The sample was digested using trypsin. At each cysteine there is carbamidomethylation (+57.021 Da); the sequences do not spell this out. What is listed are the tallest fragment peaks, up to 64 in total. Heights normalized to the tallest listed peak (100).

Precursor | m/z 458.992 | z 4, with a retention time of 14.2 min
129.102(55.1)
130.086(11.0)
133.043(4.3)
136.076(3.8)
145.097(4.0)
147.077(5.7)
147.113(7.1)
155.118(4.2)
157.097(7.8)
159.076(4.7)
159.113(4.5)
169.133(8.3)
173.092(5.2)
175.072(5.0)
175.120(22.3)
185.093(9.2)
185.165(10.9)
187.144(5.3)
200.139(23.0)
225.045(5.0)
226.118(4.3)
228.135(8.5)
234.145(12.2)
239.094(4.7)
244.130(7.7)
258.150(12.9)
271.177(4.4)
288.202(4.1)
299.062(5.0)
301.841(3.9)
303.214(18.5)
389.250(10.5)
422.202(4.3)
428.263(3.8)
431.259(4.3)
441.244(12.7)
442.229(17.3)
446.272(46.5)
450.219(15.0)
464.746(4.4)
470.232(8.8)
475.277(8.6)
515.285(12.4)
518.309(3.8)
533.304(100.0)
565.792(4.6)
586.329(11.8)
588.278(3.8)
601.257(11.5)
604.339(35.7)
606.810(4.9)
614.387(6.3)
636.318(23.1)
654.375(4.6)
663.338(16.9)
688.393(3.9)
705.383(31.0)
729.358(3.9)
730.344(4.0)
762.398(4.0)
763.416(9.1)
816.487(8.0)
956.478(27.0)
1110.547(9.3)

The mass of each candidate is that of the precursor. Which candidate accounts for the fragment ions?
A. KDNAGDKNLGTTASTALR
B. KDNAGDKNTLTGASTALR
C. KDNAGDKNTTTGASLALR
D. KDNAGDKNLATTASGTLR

Select D (KDNAGDKNLATTASGTLR). Matched b and y fragment ions: 7 for A, 6 for B, 6 for C and 12 for D.

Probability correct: 0.99
What each peak is: 175.120: y1, 288.202: y2, 389.250: y3, 446.272: y4, 533.304: y5, 604.339: y6, 705.383: y7, 244.130: b2, 601.257: b6, 729.358: b7, 422.202: b8²⁺, 956.478: b9, 271.177: y2-NH3, 428.263: y4-H2O, 515.285: y5-H2O, 258.150: y5-H2O²⁺, 586.329: y6-H2O, 226.118: b2-H2O, 470.232: b9-NH3²⁺, 1110.547: b11-H2O, 145.097: internal-AT-CO, 159.076: internal-AS, 173.092: internal-AT, 200.139: internal-NL-CO, 228.135: internal-NL